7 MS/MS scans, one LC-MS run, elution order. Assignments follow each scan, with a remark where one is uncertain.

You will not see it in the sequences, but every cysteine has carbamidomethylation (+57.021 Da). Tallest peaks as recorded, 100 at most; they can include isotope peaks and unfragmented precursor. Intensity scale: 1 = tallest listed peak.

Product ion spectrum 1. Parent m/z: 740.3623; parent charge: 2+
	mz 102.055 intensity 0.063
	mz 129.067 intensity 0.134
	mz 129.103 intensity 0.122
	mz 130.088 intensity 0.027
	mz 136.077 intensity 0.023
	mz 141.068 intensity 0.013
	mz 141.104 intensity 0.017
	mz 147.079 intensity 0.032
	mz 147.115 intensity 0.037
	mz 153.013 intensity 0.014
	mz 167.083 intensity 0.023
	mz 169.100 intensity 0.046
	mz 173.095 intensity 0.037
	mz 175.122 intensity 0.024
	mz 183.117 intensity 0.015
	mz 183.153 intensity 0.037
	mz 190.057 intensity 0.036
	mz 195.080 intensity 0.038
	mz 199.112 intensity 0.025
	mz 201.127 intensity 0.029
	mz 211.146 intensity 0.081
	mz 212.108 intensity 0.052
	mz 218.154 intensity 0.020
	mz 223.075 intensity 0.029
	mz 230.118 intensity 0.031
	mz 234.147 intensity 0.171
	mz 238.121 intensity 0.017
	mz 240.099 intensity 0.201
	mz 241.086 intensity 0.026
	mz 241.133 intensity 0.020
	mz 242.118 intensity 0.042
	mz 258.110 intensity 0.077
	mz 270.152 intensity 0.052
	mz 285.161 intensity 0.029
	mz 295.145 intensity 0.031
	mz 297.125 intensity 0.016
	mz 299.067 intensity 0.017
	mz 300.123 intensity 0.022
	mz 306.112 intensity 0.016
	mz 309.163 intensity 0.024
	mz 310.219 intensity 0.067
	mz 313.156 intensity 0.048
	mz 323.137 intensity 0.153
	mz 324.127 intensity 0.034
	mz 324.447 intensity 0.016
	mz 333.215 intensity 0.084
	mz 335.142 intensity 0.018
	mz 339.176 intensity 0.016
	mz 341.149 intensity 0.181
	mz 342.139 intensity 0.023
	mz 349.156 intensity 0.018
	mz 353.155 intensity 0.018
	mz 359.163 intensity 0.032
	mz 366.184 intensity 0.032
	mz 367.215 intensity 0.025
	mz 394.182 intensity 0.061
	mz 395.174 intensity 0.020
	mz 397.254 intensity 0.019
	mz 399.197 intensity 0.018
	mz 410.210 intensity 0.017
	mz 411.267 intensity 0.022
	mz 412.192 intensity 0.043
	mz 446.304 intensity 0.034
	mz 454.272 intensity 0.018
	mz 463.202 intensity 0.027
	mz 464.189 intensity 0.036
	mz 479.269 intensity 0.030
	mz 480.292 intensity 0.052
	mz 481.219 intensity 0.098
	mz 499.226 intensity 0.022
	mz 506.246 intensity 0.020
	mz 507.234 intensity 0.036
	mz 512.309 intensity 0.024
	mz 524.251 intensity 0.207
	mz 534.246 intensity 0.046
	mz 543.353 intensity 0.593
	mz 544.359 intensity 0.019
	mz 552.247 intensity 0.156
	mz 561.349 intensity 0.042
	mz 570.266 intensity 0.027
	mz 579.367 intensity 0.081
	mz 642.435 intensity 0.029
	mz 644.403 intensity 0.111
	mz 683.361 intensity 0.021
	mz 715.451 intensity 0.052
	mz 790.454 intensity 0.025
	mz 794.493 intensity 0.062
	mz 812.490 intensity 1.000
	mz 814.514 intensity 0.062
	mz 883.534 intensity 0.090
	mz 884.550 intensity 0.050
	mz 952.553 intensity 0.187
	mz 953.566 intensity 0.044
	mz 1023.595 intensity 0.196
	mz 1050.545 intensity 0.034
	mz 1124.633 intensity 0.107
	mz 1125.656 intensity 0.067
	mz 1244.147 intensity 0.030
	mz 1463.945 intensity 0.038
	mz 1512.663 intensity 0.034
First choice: EQTAS[Phospho]APATPLVSK
Confidence: 99%
Modified residues: phosphorylation on S5
Mass error: +5.6 ppm
Assignments: 812.490 is y8; 543.353 is y5; 240.099 is b2-H2O; 1023.595 is y11-H3PO4; 952.553 is y10-H3PO4; 341.149 is b3-H2O; 234.147 is y2; 129.103 is y1-H2O; 644.403 is y6; 1124.633 is y12-H3PO4; 883.534 is y9; 333.215 is y3; 211.146 is PL internal; 258.110 is b2; 102.055 is a1; 794.493 is y8-H2O; 715.451 is y7; 169.100 is AP internal; 412.192 is b4-H2O; 147.115 is y1; 173.095 is TA internal; 1050.545 is y10; 446.304 is y4; 359.163 is b3; 230.118 is a2; 570.266 is b6-H3PO4; 130.088 is y1-NH3; 241.086 is b2-NH3; 512.309 is y11-H3PO4 2+; 342.139 is b3-NH3; 499.226 is b5-H3PO4; 544.359 is y5 M+1; 141.104 is AP-CO internal

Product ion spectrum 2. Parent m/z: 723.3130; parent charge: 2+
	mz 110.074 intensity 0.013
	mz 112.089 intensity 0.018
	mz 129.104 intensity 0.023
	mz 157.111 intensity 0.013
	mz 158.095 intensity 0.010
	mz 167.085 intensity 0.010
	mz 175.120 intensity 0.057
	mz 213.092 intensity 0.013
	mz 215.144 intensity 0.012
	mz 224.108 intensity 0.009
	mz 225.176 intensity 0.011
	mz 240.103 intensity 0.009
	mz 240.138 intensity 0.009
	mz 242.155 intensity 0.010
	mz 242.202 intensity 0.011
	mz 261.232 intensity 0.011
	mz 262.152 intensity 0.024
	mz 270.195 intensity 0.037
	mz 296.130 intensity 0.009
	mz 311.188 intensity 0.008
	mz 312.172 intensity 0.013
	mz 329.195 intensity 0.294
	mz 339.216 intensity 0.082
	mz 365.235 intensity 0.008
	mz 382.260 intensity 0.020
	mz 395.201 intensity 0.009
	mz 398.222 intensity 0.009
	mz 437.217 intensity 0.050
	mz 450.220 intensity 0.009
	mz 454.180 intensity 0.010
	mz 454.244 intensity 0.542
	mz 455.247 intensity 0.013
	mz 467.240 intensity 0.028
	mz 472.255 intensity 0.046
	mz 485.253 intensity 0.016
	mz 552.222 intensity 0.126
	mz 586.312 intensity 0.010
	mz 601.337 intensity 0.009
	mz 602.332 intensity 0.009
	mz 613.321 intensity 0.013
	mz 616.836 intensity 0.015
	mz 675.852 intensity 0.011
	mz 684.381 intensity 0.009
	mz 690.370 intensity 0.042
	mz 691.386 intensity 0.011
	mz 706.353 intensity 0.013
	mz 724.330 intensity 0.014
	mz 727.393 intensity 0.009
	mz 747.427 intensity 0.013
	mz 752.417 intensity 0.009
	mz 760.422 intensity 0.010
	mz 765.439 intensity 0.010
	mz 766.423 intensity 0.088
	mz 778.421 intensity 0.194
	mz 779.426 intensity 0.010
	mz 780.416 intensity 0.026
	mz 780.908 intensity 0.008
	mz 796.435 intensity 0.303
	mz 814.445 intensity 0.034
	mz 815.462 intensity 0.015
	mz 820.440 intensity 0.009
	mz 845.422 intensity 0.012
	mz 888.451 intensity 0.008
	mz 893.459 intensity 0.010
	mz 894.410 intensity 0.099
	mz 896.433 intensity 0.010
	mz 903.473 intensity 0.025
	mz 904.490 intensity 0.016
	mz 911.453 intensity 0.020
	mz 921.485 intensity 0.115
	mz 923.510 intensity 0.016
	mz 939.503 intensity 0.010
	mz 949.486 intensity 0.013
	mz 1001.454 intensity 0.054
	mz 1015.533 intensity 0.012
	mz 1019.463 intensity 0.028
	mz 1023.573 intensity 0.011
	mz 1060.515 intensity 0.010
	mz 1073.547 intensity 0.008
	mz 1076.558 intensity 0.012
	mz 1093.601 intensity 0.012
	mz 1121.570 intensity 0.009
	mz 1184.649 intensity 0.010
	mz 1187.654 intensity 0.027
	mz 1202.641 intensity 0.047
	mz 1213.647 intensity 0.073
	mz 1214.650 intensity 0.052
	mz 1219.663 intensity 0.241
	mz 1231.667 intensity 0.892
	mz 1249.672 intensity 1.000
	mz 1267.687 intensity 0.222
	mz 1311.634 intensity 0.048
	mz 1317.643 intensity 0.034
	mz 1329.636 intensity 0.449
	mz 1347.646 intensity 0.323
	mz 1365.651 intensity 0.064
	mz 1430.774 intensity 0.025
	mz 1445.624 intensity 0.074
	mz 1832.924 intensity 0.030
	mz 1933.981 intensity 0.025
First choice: RIS[Phospho]DPLTSS[Phospho]PGR
Confidence: 70%
Other contenders: RIS[Phospho]DPLTS[Phospho]SPGR, probability 15%
Assignments for the first candidate: 454.244 is b4-H3PO4; 796.435 is y8-H3PO4; 329.195 is y3; 552.222 is b4; 894.410 is y8; 339.216 is b3-H3PO4; 1445.624 is precursor; 175.120 is y1; 270.195 is b2; 1019.463 is b9-H3PO4; 112.089 is imm. R-NH3; 485.253 is y5-H3PO4; 312.172 is y3-NH3; 157.111 is y1-H2O; 455.247 is b4-H3PO4 M+1; 242.202 is a2; 158.095 is y1-NH3; 398.222 is y4-H3PO4

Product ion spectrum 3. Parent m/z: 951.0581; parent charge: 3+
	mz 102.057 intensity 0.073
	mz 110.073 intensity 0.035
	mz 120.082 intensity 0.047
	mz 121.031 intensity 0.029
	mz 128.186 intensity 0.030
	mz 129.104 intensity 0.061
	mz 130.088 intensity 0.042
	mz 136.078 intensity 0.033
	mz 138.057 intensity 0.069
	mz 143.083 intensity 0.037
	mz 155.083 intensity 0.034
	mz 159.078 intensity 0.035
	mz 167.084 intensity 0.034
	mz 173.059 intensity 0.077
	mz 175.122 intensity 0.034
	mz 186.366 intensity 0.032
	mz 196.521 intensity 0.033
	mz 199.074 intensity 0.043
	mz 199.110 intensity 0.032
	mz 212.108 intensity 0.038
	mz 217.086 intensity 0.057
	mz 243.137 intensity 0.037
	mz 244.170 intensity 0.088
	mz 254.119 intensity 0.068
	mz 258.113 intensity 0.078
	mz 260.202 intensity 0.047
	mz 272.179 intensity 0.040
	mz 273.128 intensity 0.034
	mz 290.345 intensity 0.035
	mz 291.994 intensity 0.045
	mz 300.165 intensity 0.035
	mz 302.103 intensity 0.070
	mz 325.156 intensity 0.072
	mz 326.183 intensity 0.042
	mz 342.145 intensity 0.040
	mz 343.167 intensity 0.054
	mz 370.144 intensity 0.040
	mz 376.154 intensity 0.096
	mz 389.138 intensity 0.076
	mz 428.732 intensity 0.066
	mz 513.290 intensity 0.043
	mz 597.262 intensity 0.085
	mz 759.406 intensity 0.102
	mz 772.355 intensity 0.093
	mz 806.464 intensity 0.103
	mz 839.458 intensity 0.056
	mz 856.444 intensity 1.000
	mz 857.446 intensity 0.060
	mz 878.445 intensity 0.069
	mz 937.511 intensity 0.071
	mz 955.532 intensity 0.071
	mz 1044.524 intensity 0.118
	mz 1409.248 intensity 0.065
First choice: DGESY[Phospho]DPYDFSEAETQMPQVHTPK
Confidence: 25%
Other contenders: DGESYDPYDFS[Phospho]EAETQMPQVHTPK, probability 25%; DGESYDPYDFSEAET[Phospho]QMPQVHTPK, probability 25%; DGESYDPY[Phospho]DFSEAETQMPQVHTPK, probability 10%
Assignments for the first candidate: 806.464 is y7; 244.170 is y2; 173.059 is b2; 389.138 is b4; 102.057 is imm. E; 937.511 is y8; 302.103 is b3; 129.104 is y1-H2O; 120.082 is imm. F; 130.088 is y1-NH3; 110.073 is imm. H; 136.078 is imm. Y

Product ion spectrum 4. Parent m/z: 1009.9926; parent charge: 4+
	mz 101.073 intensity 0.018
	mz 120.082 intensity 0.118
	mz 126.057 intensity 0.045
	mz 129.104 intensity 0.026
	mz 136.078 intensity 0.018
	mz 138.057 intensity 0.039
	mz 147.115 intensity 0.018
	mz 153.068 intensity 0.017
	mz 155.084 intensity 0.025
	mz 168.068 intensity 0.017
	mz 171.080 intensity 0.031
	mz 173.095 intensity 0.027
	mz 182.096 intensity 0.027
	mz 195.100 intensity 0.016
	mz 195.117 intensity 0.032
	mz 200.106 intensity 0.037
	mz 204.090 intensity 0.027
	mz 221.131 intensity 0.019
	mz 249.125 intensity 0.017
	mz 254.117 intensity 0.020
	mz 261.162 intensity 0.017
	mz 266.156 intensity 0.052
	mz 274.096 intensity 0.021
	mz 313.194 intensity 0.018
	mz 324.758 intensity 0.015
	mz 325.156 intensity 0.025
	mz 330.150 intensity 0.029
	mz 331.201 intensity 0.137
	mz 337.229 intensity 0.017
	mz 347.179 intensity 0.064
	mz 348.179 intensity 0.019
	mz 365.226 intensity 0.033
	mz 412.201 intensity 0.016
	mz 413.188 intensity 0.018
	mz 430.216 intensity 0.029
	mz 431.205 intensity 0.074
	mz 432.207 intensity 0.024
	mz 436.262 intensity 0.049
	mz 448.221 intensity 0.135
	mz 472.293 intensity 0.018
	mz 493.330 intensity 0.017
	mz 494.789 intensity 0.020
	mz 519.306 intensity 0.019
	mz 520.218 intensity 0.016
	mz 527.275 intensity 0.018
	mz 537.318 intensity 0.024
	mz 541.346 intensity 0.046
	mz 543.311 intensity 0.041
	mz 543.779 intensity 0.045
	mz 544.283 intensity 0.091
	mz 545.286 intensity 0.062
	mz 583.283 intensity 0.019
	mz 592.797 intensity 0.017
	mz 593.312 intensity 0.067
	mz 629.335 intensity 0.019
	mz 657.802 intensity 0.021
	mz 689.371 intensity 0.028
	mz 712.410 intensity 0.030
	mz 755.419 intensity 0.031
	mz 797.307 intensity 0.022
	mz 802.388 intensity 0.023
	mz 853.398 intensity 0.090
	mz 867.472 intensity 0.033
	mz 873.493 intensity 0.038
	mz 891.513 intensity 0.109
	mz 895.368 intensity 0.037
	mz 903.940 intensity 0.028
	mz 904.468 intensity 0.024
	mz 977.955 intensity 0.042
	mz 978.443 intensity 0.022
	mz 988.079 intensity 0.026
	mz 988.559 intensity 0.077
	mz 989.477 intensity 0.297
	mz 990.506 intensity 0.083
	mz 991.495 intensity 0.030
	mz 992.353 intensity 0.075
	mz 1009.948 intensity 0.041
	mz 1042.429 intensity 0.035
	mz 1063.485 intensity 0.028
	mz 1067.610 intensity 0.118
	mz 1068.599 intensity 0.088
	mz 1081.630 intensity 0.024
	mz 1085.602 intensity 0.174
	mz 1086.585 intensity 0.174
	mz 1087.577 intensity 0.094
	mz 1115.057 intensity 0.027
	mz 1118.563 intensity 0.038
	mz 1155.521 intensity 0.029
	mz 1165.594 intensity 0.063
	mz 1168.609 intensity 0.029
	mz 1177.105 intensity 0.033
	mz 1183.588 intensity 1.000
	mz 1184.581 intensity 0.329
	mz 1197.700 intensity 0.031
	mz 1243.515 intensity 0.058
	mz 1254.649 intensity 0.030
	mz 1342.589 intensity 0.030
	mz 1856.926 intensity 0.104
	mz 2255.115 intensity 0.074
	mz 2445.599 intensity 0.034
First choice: QAFTPSSTM[Oxidation]M[Oxidation]EVFLQEKPPAVATSTAAPPPPSS[Phospho]PLPSK
Confidence: 45%
Other contenders: QAFTPSSTM[Oxidation]M[Oxidation]EVFLQEKPPAVATSTAAPPPPS[Phospho]SPLPSK, probability 15%
Assignments for the first candidate: 1183.588 is y11; 1184.581 is y11 M+1; 989.477 is y9; 1085.602 is y11-H3PO4; 331.201 is y3; 448.221 is b4; 120.082 is imm. F; 891.513 is y9-H3PO4; 988.559 is y10-H3PO4; 431.205 is b4-NH3; 347.179 is b3; 1165.594 is y11-H2O; 1243.515 is b11; 436.262 is PPAVA internal; 541.346 is y5; 543.779 is y10 2+; 543.311 is y11-H3PO4 2+; 200.106 is b2; 365.226 is PPAV internal; 195.117 is PP internal; 1254.649 is y12; 1342.589 is b12; 430.216 is b4-H2O; 330.150 is b3-NH3; 182.096 is b2-H2O; 173.095 is AT internal; 129.104 is y1-H2O; 155.084 is AT-H2O internal; 432.207 is b4-NH3 M+1; 802.388 is b8-H2O; 494.789 is y10-H3PO4 2+; 221.131 is FT-CO internal; 583.283 is y11-H2O 2+; 348.179 is b3 M+1; 147.115 is y1; 101.073 is a1; 527.275 is b5-H2O; 313.194 is y3-H2O; 261.162 is FL internal; 249.125 is FT internal

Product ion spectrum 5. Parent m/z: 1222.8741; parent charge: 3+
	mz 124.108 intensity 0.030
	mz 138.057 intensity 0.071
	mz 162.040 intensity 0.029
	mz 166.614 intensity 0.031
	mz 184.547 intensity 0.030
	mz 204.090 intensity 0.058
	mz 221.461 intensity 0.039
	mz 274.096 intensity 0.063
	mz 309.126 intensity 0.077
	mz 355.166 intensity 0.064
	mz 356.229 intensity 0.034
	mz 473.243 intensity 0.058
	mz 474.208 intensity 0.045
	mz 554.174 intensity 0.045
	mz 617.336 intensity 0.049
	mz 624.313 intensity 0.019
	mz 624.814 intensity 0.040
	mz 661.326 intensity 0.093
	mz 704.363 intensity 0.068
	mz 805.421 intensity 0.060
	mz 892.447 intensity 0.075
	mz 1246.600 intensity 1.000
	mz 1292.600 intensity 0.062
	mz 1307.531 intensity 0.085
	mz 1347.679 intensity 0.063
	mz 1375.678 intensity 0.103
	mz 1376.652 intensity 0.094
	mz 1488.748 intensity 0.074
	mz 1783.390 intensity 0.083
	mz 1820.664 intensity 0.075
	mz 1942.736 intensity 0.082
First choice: EGS[Phospho]AFEDDDM[Oxidation]LVSTSASNLLLEPEQSTSNLNEK
Confidence: 30%
Other contenders: EGSAFEDDDM[Oxidation]LVSTS[Phospho]ASNLLLEPEQSTSNLNEK, probability 10%; EGSAFEDDDM[Oxidation]LVSTSAS[Phospho]NLLLEPEQSTSNLNEK, probability 10%; EGSAFEDDDM[Oxidation]LVS[Phospho]TSASNLLLEPEQSTSNLNEK, probability 5%
Assignments for the first candidate: 1246.600 is y11; 1307.531 is b12-H3PO4; 1820.664 is b17-H2O; 892.447 is y8; 704.363 is y6; 617.336 is y5; 554.174 is b5-H2O

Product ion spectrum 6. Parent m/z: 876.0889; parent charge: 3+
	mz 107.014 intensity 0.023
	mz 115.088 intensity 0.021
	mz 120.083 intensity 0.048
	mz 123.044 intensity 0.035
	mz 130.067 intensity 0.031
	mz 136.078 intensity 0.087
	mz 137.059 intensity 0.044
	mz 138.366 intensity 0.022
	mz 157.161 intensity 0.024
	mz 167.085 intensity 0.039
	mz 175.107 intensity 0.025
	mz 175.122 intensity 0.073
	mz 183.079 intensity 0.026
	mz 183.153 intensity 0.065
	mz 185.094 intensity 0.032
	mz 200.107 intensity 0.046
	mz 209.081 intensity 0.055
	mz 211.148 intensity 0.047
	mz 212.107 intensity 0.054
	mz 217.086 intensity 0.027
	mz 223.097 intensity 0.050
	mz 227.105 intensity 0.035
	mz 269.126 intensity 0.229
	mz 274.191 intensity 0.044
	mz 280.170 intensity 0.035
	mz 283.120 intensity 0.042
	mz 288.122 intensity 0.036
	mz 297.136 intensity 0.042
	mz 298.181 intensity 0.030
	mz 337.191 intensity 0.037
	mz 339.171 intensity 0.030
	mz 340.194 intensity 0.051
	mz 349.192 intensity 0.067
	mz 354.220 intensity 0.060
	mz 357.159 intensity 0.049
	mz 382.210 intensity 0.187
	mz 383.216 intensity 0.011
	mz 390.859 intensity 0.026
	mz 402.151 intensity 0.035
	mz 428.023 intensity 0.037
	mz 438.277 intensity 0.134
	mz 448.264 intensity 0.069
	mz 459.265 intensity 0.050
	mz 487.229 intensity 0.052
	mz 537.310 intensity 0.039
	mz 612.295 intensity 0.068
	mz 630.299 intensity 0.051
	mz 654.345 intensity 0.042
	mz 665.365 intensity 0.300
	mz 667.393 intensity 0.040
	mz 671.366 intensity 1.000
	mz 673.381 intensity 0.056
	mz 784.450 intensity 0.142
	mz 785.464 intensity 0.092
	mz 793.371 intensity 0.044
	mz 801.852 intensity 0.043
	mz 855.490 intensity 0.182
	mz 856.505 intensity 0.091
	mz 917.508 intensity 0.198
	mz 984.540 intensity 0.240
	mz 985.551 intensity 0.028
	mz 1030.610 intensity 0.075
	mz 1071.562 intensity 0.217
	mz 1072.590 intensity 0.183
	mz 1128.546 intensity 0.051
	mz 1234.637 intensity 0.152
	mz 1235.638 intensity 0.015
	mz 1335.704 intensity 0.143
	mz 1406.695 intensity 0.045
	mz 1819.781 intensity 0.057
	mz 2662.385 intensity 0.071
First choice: AQS[Phospho]LPSVPLSCATYSEALPNWVR
Confidence: 40%
Other contenders: AQSLPS[Phospho]VPLSCATYSEALPNWVR, probability 35%; AQSLPSVPLS[Phospho]CATYSEALPNWVR, probability 15%
Assignments for the first candidate: 671.366 is y5; 665.365 is b7-H3PO4; 984.540 is y8; 269.126 is b3-H3PO4; 1071.562 is y9; 382.210 is b4-H3PO4; 855.490 is y7; 1234.637 is y10; 1335.704 is y11; 784.450 is y6; 136.078 is imm. Y; 175.122 is y1; 183.153 is LP-CO internal; 630.299 is PLSCAT internal; 211.148 is LP internal; 200.107 is b2; 1406.695 is y12; 274.191 is y2; 654.345 is y5-NH3; 167.085 is PS-H2O internal; 288.122 is SEA internal; 185.094 is PS internal; 985.551 is y8 M+1; 183.079 is b2-NH3; 1235.638 is y10 M+1; 383.216 is b4-H3PO4 M+1

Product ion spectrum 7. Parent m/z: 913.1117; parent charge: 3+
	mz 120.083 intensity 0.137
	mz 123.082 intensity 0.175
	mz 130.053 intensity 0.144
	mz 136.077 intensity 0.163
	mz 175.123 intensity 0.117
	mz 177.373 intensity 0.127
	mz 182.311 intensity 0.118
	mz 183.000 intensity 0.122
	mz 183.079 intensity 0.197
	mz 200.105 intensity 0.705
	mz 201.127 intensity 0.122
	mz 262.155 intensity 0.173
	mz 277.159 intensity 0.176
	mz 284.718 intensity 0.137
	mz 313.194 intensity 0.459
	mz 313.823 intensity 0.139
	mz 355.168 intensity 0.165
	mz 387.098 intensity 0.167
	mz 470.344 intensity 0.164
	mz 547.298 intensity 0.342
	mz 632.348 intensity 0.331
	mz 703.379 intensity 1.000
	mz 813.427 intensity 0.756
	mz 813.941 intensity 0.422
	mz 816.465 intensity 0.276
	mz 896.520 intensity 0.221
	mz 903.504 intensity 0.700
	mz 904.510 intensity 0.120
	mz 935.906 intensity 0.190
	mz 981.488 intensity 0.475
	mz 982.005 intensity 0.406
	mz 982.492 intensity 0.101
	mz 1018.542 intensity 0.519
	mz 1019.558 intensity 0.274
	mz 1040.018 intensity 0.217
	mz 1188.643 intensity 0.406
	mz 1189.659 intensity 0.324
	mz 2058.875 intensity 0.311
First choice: AQLYLAPTSS[Phospho]PPNEGLDSLAQELSR
Confidence: 50%
Other contenders: AQLY[Phospho]LAPTSSPPNEGLDSLAQELSR, probability 15%; AQLYLAPTS[Phospho]SPPNEGLDSLAQELSR, probability 10%; AQLYLAPT[Phospho]SSPPNEGLDSLAQELSR, probability 10%
Assignments for the first candidate: 703.379 is y6; 813.427 is y15 2+; 200.105 is b2; 903.504 is y8; 1018.542 is y9; 313.194 is b3; 1188.643 is y11; 632.348 is y5; 816.465 is y7; 183.079 is b2-NH3; 262.155 is y2; 136.077 is imm. Y; 904.510 is y8 M+1; 175.123 is y1

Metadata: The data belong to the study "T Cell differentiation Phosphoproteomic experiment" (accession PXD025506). Taxonomy: Mus musculus. Sample details: strain: D10.G4.1 T cell line; material: CD4+ T cells; time: 10 min; medium: RPMI 1640 with 10% fetal bovine serum and IL-2; extract: Fe-NTA phosphopeptide enrichment of tryptic digest. Digestion protease: trypsin. The data come from Q Exactive HF.